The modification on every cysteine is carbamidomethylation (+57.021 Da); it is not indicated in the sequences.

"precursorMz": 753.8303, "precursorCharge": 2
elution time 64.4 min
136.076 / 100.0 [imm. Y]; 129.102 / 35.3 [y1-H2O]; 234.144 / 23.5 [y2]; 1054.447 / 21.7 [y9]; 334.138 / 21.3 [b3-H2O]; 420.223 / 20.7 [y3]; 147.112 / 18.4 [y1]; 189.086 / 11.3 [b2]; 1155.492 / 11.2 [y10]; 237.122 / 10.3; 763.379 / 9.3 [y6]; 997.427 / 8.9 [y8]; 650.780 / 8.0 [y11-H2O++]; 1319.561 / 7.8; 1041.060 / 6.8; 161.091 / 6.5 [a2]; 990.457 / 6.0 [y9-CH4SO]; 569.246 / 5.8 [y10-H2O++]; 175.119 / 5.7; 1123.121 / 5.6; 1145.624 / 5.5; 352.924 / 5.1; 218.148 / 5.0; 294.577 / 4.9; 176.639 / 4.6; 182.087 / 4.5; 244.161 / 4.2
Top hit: TSYTGSM[+15.9949]SQQWSK
ID confidence: near certain, 99%
Modified residues: oxidation on M7
Calculated mass: 1505.6457 Da
Share of listed intensity explained: 81%
Cleavages seen: 8 of 12
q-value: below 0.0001
Source protein: MAM domain-containing protein (TRIADDRAFT_64188, B3S5U0)
Order taken from the database: T1-S2, S6-M7, S8-Q10

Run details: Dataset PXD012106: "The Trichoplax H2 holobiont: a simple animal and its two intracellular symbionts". Taxonomy: Trichoplax sp. H2. Experimental condition: material: whole animals. Digestion enzyme: trypsin. Fragmentation was carried out by HCD, with Q Exactive as the instrument.